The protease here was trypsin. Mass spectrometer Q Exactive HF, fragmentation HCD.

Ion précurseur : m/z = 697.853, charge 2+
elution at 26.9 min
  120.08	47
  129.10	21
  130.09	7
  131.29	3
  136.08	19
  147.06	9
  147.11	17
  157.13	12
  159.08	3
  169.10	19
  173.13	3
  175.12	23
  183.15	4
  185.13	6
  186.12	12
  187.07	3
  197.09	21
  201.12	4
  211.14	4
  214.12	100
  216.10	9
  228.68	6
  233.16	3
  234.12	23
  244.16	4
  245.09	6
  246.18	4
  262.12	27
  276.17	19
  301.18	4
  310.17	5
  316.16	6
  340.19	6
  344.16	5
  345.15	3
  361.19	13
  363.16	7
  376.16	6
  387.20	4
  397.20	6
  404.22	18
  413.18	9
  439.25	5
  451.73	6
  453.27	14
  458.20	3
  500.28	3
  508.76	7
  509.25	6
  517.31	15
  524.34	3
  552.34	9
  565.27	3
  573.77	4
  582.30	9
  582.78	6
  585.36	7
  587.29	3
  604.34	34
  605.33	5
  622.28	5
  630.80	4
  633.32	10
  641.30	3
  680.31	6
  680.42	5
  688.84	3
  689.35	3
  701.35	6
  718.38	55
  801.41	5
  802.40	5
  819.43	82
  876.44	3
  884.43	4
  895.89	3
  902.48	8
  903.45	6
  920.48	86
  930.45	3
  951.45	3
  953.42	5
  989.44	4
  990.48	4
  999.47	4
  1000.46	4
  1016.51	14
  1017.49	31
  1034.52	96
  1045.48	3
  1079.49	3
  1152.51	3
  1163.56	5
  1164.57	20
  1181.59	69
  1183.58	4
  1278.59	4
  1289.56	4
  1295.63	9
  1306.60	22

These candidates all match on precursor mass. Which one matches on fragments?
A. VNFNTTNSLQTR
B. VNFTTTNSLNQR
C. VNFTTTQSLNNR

Candidate A. Matched b and y ions by option: 13 for A, 6 for B and 6 for C.

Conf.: confident
Matched peaks: 214.12 b2, 1034.52 y9, 920.48 y8, 819.43 y7, 1181.59 y10, 718.38 y6, 120.08 imm F, 604.34 y5, 1017.49 y9-NH3, 262.12 internal NF, 175.12 y1, 234.12 internal NF-CO, 197.09 b2-NH3, 1164.57 y10-NH3, 276.17 y2, 404.22 y3, 517.31 y4, 1016.51 y9-H2O, 361.19 b3, 186.12 a2, 216.10 internal NT, 1295.63 y11, 582.30 y10-H2O^2, 902.48 y8-H2O, 508.76 y9-H2O^2, 363.16 internal FNT, 509.25 y9-NH3^2, 582.78 y10-NH3^2, 451.73 y8-H2O^2, 903.45 y8-NH3, 344.16 b3-NH3, 802.40 y7-NH3, 1278.59 y11-NH3, 387.20 y3-NH3, 201.12 internal SL, 500.28 y4-NH3, 173.13 internal SL-CO, 458.20 b4-NH3, 345.15 internal FNT-H2O